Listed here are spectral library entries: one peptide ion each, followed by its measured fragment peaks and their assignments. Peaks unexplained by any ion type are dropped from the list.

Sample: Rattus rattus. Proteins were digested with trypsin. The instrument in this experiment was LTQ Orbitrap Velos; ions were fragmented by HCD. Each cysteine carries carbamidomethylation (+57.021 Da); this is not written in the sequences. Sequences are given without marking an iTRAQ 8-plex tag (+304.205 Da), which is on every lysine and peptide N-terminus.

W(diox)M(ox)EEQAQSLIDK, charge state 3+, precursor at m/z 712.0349
523.280; 100.00 b1 | 451.316; 99.61 y1 |
566.343; 82.23 y2 | 799.359; 53.76 b3 |
679.427; 49.90 y3 | 928.400; 48.44 b4 |
670.315; 40.43 b2 | 101.071; 39.18 immonium Q |
864.404; 37.74 b4-CH4SO | 735.360; 33.59 b3-CH4SO |
102.055; 30.10 immonium E | 992.460; 30.10 b5-CH4SO |
495.284; 28.76 a1 | 1056.461; 28.76 b5 |
305.210; 24.05 intact tag | 606.315; 23.99 b2-CH4SO |
879.543; 13.26 y5 | 771.364; 10.96 a3 |
1127.493; 10.87 b6 | 900.409; 10.39 a4 |
1063.501; 9.48 b6-CH4SO | 792.513; 8.70 y4
Probability: 90%

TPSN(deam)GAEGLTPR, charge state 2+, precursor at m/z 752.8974
800.426; 100.00 y8 | 272.172; 77.10 y2 |
1099.538; 40.09 y11 | 915.452; 33.45 y9 |
406.257; 33.23 b1 | 543.325; 31.40 y5 |
175.119; 25.20 y1 | 255.145; 23.03 y2-NH3 |
305.210; 12.68 intact tag | 1002.484; 10.03 y10 |
743.893; 7.59 precursor-H2O 2+ | 898.433; 7.22 y9-NH3 |
897.442; 6.32 y9-H2O | 705.368; 6.10 b4 |
356.192; 4.88 y3-NH3 | 378.262; 4.83 a1 |
1081.530; 4.40 y11-H2O | 254.162; 4.28 y2-H2O |
158.092; 4.23 y1-NH3 | 743.406; 4.05 y7 |
687.360; 4.01 b4-H2O
Probability: 99%